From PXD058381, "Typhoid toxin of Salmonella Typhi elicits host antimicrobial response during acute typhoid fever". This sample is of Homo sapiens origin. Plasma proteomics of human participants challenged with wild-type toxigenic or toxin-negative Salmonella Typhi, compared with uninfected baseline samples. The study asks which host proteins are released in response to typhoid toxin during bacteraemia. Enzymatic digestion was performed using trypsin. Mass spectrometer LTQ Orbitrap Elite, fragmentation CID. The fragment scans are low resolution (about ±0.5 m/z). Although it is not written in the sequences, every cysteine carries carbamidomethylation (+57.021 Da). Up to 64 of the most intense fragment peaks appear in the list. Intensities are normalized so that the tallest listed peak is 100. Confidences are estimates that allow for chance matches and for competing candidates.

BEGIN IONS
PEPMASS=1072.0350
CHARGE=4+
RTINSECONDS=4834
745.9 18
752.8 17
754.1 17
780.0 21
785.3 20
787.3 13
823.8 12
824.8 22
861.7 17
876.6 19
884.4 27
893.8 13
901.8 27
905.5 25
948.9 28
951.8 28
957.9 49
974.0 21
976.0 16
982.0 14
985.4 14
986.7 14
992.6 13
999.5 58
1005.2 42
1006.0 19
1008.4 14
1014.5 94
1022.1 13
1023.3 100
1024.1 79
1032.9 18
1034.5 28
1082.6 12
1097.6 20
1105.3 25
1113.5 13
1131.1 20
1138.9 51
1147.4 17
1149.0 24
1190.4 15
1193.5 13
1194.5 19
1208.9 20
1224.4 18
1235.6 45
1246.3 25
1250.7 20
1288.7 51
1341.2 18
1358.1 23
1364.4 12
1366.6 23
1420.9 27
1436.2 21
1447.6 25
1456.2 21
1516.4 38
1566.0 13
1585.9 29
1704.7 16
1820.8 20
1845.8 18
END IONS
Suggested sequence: no confident match